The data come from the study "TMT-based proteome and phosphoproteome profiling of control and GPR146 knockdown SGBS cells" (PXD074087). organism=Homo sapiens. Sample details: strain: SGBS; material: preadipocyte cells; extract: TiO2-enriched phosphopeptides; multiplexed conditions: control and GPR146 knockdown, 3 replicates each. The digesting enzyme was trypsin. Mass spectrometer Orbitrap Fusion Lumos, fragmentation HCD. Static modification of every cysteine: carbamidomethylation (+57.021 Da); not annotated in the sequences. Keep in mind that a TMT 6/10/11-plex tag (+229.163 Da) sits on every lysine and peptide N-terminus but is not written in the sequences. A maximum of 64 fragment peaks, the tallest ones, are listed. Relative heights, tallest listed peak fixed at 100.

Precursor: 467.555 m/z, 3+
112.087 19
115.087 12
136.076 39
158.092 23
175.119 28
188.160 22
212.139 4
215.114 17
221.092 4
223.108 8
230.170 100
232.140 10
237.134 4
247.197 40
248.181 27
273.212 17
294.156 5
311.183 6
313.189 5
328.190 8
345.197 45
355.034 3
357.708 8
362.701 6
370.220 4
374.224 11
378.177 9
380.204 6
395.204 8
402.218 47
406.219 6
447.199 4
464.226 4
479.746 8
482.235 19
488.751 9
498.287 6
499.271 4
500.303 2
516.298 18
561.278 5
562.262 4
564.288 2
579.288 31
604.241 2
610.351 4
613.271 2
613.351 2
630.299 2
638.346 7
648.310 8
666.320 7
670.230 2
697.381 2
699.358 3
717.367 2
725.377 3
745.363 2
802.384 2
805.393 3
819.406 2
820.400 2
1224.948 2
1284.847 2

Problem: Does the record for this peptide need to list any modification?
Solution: Yes, it is modified: phosphorylation on S5.

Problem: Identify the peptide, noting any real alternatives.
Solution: DGPRS[Phospho]PSYGR
How sure: 99%

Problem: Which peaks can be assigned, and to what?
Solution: immonium R-NH3 112.087, immonium Y 136.076, y1-NH3 158.092, y1 175.119, y2-NH3 215.114, int. YG 221.092, intact tag 230.170, y2 232.140, int. GPR 311.183, b4++ 328.190, b1 345.197, b5-H3PO4++ 362.701, a2 374.224, y3-NH3 378.177, y3 395.204, b2 402.218, y4-H2O 464.226, y9-H3PO4++ 479.746, y4 482.235, b3 499.271, y5-H2O 561.278, y5-NH3 562.262, y5 579.288, b4-NH3 638.346, y6-H3PO4 648.310

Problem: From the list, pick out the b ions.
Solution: b1, b2, b3 and b4.

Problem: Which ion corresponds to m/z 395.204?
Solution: m/z 395.204 corresponds to y3, i.e. the last 3 residues (YGR), charge 1+.